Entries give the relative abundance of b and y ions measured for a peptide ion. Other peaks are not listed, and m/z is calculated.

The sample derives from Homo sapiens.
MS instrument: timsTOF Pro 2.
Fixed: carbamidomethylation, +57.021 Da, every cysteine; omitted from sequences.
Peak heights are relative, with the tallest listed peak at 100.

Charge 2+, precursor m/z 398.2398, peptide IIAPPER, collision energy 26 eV
227.175: 21 b2+
395.265: 25 b4+
401.214: 20 y3+
498.267: 66 y4+
569.304: 100 y5+
682.388: 43 y6+

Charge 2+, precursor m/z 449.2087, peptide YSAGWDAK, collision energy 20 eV
218.150: 35 y2+
251.103: 45 b2+
333.177: 32 y3+
519.256: 31 y4+
576.278: 46 y5+
647.315: 100 y6+
680.267: 26 b6+
734.347: 78 y7+
751.305: 33 b7+

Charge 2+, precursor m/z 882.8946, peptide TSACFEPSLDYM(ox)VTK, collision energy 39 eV
248.160: 78 y2+
420.155: 86 b4+
567.223: 47 b5+
657.328: 52 y5+
696.266: 69 b6+
772.355: 82 y6+
972.471: 38 y8+
993.435: 25 b9+
1069.523: 100 y9+
1198.566: 68 y10+
1345.634: 37 y11+
1505.665: 64 y12+

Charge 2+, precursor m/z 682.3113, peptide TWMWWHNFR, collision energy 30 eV
288.134: 57 b2+
419.175: 46 b3+
436.230: 11 y3+
573.289: 100 y4+
605.254: 9 b4+
759.369: 44 y5+
791.333: 32 b5+
945.448: 52 y6+
1042.435: 41 b7+
1076.488: 60 y7+
1189.504: 28 b8+

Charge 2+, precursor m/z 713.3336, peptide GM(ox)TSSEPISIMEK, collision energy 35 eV
205.064: 100 b2+
393.144: 59 b4+
407.196: 85 y3+
520.280: 81 y4+
607.312: 38 y5+
720.396: 41 y6+
817.449: 36 y7+
819.355: 41 b8+
946.491: 6 y8+
1033.523: 55 y9+
1120.555: 32 y10+
1221.603: 20 y11+

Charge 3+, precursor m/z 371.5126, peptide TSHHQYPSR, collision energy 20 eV
325.666: 76 y5++
326.146: 62 b3+
359.204: 55 y3+
394.196: 100 y6++
462.725: 89 y7++
506.241: 99 y8++
522.267: 62 y4+
650.326: 62 y5+
787.385: 45 y6+

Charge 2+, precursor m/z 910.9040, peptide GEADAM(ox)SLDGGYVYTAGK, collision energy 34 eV
275.171: 91 y3+
373.135: 61 b4+
376.219: 86 y4+
444.173: 86 b5+
539.282: 81 y5+
591.208: 42 b6+
678.240: 100 b7+
791.324: 45 b8+
858.436: 98 y8+
906.351: 53 b9+
915.457: 17 y9+
1030.484: 29 y10+
1230.600: 52 y12+
1282.526: 52 b13+

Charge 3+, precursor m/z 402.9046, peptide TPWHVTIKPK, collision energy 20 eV
343.234: 75 y6++
411.763: 10 y7++
485.345: 47 y4+
504.803: 94 y8++
522.246: 50 b4+
553.329: 100 y9++
586.392: 65 y5+
621.314: 39 b5+
685.461: 42 y6+
822.520: 33 y7+
835.446: 27 b7+

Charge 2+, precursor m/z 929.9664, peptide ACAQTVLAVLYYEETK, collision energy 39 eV
248.160: 60 y2+
303.112: 13 b3+
377.203: 75 y3+
431.171: 100 b4+
506.246: 91 y4+
532.218: 65 b5+
631.287: 78 b6+
669.309: 59 y5+
744.371: 92 b7+
815.408: 68 b8+
832.372: 71 y6+
914.476: 86 b9+
945.456: 87 y7+
1027.560: 54 b10+
1044.525: 34 y8+
1115.562: 35 y9+
1228.646: 63 y10+
1327.714: 60 y11+
1428.762: 65 y12+
1556.821: 38 y13+
1627.858: 19 y14+

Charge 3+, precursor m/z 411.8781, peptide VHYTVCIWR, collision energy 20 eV
237.135: 30 b2+
317.660: 53 y4++
361.198: 74 y2+
367.194: 45 y5++
400.198: 43 b3+
474.282: 100 y3+
501.246: 67 b4+
600.314: 65 b5+
634.313: 99 y4+
760.345: 56 b6+
873.429: 25 b7+
997.492: 26 y7+

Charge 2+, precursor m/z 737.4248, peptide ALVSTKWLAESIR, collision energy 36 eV
371.229: 76 b4+
504.278: 36 y4+
575.315: 37 y5+
600.372: 66 b6+
688.399: 91 y6+
786.451: 37 b7+
874.478: 56 y7+
1002.573: 50 y8+
1103.621: 69 y9+
1190.653: 100 y10+